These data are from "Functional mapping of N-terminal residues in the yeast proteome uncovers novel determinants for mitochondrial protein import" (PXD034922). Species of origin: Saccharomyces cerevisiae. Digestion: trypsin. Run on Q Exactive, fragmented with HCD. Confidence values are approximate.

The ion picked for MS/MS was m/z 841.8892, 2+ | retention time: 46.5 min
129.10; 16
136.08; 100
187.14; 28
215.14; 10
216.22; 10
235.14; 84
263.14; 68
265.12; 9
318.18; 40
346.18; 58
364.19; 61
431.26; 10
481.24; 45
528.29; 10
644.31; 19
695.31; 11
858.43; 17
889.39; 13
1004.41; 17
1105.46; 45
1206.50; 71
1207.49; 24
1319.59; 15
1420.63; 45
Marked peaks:
- 318.18: y3
- 481.24: y4
- 644.31: y5
- 889.39: y7
- 1004.41: y8
- 1105.46: y9
- 1206.50: y10
- 1319.59: y11
- 1420.63: y12
- 263.14: b2
- 364.19: b3
- 129.10: y1-H2O
- 346.18: b3-H2O
- 235.14: a2
- 187.14: internal-TL-CO
- 215.14: internal-TL
- 265.12: internal-YT
- 136.08: immonium Y
Proposed sequence: VYTLTTDNMYYGNK (prob. 0.99)
Modified residues: none; Theoretical neutral mass: 1681.7658 Da; Mass error: -1.1 ppm; Share of listed intensity explained: 90%; Bonds covered: 9 of 13; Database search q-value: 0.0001; From protein: Protein CFT1 (CFT1, Q06632); Species: Saccharomyces cerevisiae; Measured neutral mass: 1681.764 Da